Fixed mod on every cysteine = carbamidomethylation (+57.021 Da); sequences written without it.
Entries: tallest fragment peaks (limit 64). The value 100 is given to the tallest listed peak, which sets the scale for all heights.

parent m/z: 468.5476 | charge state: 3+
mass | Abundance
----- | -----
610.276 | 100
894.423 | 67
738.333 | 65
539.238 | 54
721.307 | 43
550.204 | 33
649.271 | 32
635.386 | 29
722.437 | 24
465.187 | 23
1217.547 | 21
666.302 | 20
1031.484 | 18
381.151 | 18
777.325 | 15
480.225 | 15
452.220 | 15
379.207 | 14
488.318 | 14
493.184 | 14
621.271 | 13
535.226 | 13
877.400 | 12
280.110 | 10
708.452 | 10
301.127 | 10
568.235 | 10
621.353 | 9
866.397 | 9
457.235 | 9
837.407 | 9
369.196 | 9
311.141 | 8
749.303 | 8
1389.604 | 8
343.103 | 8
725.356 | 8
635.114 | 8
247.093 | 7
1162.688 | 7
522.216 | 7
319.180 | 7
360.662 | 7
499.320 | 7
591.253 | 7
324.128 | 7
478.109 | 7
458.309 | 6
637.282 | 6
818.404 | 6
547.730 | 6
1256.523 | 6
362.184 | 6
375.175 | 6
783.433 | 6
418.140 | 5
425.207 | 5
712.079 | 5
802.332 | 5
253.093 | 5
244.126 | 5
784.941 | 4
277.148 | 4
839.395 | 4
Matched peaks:
y_3 379.207
y_4 539.238
y_5 610.276
y_6 738.333
y_7 837.407
y_8 894.423
y_9 1031.484
y_11 1217.547
b_6 666.302
y_3-NH3 362.184
y_4-NH3 522.216
y_6-NH3 721.307
y_8-NH3 877.400
b_7-NH3 777.325
int DH 253.093
int ADH 324.128
int ADHG 381.151
First choice: WADHGVQACFGR, probability 99%
Formula: C61H86N20O17S; Calculated monoisotopic mass: 1402.6201 Da; Precursor error: +0.7 ppm; Intensity explained: 50%; Cleavages seen: 8 of 11; From protein: Guanine nucleotide-binding protein G(i) subunit alpha-2 (Gnai2, P08752); Residues: 132-143; Taxon: Mus musculus; Measured neutral mass: 1402.621 Da; Peptide ends: one end was not made by the enzyme

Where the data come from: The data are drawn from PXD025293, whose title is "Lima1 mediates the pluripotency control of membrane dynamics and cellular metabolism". Source organism: Mus musculus. Sample details: treatment: proximity-dependent biotinylation of Lima1 interactors; extract: anti-biotin antibody enrichment of biotinylated peptides. Digestion was done with trypsin. MS/MS acquired on timsTOF Pro. Charge deconvolution was applied to those fragments whose charge was readable.